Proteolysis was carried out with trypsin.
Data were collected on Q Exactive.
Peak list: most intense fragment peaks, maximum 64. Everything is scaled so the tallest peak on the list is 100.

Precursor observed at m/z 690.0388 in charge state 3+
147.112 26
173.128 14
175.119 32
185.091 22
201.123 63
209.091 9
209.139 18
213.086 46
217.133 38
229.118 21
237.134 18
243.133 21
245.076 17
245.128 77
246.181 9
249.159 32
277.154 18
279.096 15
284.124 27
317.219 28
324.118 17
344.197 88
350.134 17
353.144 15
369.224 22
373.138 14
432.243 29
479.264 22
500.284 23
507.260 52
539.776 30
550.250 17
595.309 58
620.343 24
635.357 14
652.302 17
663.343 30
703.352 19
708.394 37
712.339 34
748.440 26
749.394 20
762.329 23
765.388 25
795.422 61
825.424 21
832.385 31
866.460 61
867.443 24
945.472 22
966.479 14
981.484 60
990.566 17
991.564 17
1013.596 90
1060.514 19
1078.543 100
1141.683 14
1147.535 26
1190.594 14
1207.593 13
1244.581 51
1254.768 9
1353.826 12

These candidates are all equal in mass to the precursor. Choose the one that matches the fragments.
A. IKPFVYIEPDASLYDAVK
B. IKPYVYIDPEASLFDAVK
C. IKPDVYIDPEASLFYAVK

IKPFVYIEPDASLYDAVK, labeled A.

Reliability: very strong
Annotated peaks: 147.112 y1, 246.181 y2, 284.124 internal PDA, 317.219 y3, 344.197 internal PFV, 350.134 internal YDA, 432.243 y4, 507.260 internal PFVY, 539.776 y10++, 595.309 y5, 620.343 internal PFVYI, 708.394 y6, 748.440 b6, 795.422 y7, 866.460 y8, 867.443 b15-H2O++, 981.484 y9, 990.566 b8, 991.564 b8 isotope, 1078.543 y10, 1207.593 y11